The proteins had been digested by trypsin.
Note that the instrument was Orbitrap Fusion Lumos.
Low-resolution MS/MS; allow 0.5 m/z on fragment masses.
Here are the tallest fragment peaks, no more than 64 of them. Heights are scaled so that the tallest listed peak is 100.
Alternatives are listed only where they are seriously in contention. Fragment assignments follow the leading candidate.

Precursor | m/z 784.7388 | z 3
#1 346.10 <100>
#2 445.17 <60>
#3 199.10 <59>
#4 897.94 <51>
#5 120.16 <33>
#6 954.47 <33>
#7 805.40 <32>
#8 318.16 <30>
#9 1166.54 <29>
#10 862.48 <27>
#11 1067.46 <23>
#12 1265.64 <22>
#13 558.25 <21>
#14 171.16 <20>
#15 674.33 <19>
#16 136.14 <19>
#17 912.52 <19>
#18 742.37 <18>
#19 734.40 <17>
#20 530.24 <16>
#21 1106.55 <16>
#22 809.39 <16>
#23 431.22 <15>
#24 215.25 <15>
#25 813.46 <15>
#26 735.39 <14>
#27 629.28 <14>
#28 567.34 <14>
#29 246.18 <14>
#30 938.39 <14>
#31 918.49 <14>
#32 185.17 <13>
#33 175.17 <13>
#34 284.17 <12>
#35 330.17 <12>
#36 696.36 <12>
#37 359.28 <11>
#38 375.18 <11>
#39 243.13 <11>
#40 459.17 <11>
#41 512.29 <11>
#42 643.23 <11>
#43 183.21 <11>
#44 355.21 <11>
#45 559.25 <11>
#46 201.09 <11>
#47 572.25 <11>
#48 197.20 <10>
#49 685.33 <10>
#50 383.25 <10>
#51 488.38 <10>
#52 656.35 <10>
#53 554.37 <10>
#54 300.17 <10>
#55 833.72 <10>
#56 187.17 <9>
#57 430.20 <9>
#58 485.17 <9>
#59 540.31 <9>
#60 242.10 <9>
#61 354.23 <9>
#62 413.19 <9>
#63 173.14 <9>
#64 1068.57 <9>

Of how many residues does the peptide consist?
23 amino acid residues.

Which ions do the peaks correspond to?
b3	346.10
b4	445.17
b2	199.10
y18²⁺	897.94
Imm-F	120.16
y19²⁺	954.47
y15²⁺	805.40
a3	318.16
y10	1166.54
y17²⁺	862.48
y9	1067.46
y11	1265.64
b5	558.25
a5	530.24
y22²⁺	1106.55
y7	809.39
b6	629.28
y5	567.34
y2	246.18
y8	938.39
y1	175.17
y5²⁺	284.17
y6	696.36
y3	359.28
b14²⁺	643.23
y4	430.20
b5-H2O	540.31
y4-NH3	413.19
y9+i	1068.57

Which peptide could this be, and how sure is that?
{"(+26.02)-DGFVIAGGGGMVVVEELEHALAR": "90%"}

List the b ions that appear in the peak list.
b2, b3, b4, b5, b6 and b14.

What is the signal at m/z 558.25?
m/z: 558.25 | Ion: b5 | Description: the first 5 residues (DGFVI), charge 1+

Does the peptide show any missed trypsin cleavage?
No missed sites.